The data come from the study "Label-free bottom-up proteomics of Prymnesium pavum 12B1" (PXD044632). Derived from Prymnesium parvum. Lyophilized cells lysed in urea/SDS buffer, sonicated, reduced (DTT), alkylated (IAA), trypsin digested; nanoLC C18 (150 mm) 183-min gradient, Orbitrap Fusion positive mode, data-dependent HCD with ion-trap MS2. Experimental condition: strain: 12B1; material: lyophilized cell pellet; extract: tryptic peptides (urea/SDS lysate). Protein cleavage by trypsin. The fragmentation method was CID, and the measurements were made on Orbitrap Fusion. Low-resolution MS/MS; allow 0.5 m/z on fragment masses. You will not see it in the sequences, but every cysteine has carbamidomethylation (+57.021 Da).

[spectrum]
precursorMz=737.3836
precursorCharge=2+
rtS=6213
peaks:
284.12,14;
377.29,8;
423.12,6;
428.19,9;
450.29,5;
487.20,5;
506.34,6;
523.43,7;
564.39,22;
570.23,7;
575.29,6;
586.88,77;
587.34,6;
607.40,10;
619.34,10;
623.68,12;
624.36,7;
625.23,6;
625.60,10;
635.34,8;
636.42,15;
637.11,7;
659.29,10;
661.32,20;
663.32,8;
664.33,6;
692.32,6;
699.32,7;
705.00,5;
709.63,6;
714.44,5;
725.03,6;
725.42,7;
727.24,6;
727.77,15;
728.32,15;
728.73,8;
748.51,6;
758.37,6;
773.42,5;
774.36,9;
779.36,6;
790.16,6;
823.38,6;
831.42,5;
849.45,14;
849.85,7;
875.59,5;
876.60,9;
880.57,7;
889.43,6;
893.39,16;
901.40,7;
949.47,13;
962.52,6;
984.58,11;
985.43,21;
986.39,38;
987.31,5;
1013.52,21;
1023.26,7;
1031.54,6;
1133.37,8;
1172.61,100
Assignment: DSVPLLTELETEK (confidence 99%)
PTMs: none; Elemental formula: C64H108N14O25; Source protein: Uncharacterized protein (AB1Y20_015113, A0AB34JXK4); Taxon: Prymnesium parvum; Measured neutral mass: 1472.753 Da; Stretches of unproven order: D1-S2, P4-L5, T11-K13
Explained peaks:
m/z 284.12: b3-H2O
m/z 377.29: y3
m/z 506.34: y4
m/z 586.88: y10 2+
m/z 607.40: b6-H2O
m/z 619.34: y5
m/z 625.60: b6
m/z 636.42: y11 2+
m/z 728.32: precursor-H2O 2+
m/z 748.51: y6
m/z 831.42: y7-H2O
m/z 849.45: y7
m/z 962.52: y8
m/z 1172.61: y10